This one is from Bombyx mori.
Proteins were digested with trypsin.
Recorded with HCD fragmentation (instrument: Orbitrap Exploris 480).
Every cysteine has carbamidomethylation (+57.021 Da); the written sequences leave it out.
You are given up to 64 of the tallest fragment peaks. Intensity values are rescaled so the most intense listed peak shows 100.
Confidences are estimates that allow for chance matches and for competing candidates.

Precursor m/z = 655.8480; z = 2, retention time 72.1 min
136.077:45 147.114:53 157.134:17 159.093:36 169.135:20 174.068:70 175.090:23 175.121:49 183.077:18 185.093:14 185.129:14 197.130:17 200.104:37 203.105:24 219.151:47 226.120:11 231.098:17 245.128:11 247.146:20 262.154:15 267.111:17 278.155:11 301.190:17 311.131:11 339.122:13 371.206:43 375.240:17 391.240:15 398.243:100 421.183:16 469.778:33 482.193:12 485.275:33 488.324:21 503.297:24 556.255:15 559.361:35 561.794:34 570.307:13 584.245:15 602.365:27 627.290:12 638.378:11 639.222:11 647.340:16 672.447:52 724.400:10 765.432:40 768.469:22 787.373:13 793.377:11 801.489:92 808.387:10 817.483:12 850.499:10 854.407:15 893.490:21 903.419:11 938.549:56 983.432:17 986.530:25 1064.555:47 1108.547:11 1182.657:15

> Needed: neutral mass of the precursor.
1309.681 Da; that is (m/z − 1.00728) times 2.

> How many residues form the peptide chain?
A total of 11 residues.

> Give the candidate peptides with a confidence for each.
{"VFGNQYVTNIR": 0.99}

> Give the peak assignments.
136.077 -> immonium Y, 175.121 -> y1, 219.151 -> a2, 247.146 -> b2, 503.297 -> y4, 602.365 -> y5, 647.340 -> prec-17^2, 765.432 -> y6, 893.490 -> y7, 1064.555 -> y9

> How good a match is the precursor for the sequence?
Calculated m/z 655.8462 implies an error of +2.7 ppm.

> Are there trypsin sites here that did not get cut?
No.

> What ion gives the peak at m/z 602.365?
Ion y5 is the peak at m/z 602.365: the last 5 residues (VTNIR), charge 1+.

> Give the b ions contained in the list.
b2.